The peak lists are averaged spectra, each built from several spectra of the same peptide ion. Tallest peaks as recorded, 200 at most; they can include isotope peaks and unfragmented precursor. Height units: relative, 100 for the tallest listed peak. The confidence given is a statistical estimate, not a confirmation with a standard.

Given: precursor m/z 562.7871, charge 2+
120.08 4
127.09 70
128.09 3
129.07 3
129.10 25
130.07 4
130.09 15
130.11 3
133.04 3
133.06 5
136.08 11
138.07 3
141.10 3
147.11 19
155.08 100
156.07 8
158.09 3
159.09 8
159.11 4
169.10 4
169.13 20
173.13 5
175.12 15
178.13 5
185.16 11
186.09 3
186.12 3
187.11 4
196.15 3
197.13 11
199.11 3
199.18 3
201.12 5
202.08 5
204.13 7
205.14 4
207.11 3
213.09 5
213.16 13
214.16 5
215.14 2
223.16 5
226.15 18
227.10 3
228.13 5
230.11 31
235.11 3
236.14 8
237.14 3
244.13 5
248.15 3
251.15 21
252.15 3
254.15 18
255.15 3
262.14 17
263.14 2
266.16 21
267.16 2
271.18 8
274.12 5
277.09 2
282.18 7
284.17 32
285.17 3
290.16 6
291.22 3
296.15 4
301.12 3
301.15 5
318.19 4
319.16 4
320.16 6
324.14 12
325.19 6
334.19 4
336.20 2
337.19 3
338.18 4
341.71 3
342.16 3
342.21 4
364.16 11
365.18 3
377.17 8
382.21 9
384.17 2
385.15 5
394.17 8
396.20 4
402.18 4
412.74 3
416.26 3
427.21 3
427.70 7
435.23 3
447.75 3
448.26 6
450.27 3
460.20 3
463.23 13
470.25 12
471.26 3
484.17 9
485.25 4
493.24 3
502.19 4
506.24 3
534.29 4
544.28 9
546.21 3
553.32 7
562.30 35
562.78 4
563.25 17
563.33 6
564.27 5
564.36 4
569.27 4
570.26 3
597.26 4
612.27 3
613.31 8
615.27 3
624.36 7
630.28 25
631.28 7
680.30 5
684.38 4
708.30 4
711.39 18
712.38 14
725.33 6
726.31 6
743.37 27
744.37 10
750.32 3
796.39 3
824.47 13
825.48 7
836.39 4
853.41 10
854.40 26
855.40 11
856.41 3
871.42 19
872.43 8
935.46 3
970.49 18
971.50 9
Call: GPVQIC[Carbamidomethyl]WHK
Confidence: 99%
Elemental formula: C51H77N15O12S
Explained intensity: 51%
Order not fixed by the main ion series: G1-P2
Fragment annotation: a(2) 127.09 | a(2) iso1 128.09 | y(1)-H2O 129.10 | y(1)-NH3 130.09 | y(1)-H2O iso1 130.11 | imm(C(cam)) 133.04 | y(1) 147.11 | b(2) 155.08 | imm(W) 159.09 | internal-PV-CO 169.13 | internal-PV 197.13 | a(3) 226.15 | internal-VQ 228.13 | b(3)-H2O 236.14 | b(3) 254.15 | b(3) iso1 255.15 | y(2)-H2O 266.16 | y(2)-H2O iso1 267.16 | internal-IC[Carbamidomethyl] 274.12 | y(2) 284.17 | y(2) iso1 285.17 | internal-WH-CO 296.15 | internal-WH 324.14 | internal-PVQ 325.19 | b(4)-NH3 365.18 | b(4) 382.21 | internal-QIC[Carbamidomethyl] 402.18 | y(6)-NH3++ 427.70 | internal-IC[Carbamidomethyl]W 460.20 | y(3) 470.25 | y(3) iso1 471.26 | internal-C[Carbamidomethyl]WH 484.17 | parent++ 562.78 | internal-IC[Carbamidomethyl]WH 597.26 | y(4)-H2O 612.27 | y(4) 630.28 | y(4) iso1 631.28 | y(5) 743.37 | y(5) iso1 744.37 | y(6)-NH3 854.40 | y(6)-NH3 iso1 855.40 | y(6)-NH3 iso2 856.41 | y(6) 871.42 | y(6) iso1 872.43 | y(7) 970.49 | y(7) iso1 971.50

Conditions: Source species: Escherichia coli. Fragmentation type: HCD.